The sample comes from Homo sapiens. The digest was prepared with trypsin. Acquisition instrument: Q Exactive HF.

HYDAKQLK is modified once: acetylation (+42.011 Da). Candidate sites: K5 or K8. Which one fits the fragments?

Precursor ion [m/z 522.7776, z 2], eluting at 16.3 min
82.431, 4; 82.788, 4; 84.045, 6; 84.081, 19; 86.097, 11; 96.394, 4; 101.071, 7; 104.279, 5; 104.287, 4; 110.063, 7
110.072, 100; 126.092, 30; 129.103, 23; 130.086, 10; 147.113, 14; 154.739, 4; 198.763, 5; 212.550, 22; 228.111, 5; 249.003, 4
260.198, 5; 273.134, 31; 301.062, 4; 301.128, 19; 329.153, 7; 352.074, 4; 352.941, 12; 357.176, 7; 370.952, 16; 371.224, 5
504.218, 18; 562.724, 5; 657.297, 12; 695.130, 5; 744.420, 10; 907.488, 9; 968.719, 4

Ion evidence (y1 at 147.113, b5(2+) at 329.153 and b5 at 657.297) fits K5, not K8. The peptide is HYDAK[Acetyl]QLK; the site is K5.

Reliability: near certain, 99%
Fragment assignments: 84.045 Imm-Q-NH3, 84.081 Imm-K-NH3, 86.097 Imm-L/I, 101.071 Imm-Q, 110.072 Imm-H, 126.092 Imm-K(ac)-NH3, 129.103 y1-H2O, 130.086 y1-NH3, 147.113 y1, 260.198 y2, 273.134 a2, 301.128 b2, 329.153 b5(2+), 357.176 DAK[Acetyl] internal, 371.224 y3-NH3, 657.297 b5, 744.420 y6, 907.488 y7